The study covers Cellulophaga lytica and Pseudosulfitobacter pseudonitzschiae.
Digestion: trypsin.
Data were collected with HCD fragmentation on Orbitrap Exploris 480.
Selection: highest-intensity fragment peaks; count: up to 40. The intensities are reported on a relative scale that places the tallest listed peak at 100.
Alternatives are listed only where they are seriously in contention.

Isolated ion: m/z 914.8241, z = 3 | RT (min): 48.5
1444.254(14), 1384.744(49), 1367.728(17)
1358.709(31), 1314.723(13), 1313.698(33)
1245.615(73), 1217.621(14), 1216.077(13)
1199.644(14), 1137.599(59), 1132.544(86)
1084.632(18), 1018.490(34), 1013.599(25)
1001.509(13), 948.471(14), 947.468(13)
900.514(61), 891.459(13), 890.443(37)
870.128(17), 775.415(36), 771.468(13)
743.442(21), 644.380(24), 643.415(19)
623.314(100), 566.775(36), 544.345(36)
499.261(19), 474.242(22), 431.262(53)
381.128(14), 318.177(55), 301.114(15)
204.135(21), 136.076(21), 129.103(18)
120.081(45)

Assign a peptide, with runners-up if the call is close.
NRIDYIDGANLIANDAIEQVILNGK (0.99)

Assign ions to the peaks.
204.135 is y2+ | 318.177 is y3+ | 431.262 is y4+ | 544.345 is y5+ | 643.415 is y6+ | 771.468 is y7+ | 900.514 is y8+ | 1013.599 is y9+ | 1084.632 is y10+ | 1199.644 is y11+ | 1313.698 is y12+ | 1384.744 is y13+ | 1314.723 is y24++ | 499.261 is b4+ | 775.415 is b6+ | 890.443 is b7+ | 947.468 is b8+ | 474.242 is b8++ | 1018.490 is b9+ | 1132.544 is b10+ | 566.775 is b10++ | 1245.615 is b11+ | 623.314 is b11++ | 1358.709 is b12+ | 129.103 is y1-H2O+ | 1367.728 is y13-NH3+ | 1217.621 is a11+ | 301.114 is AND internal | 136.076 is immonium Y | 948.471 is b8+ isotope

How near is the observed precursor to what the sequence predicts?
m/z calculated: 914.8189. Resulting error: +5.7 ppm.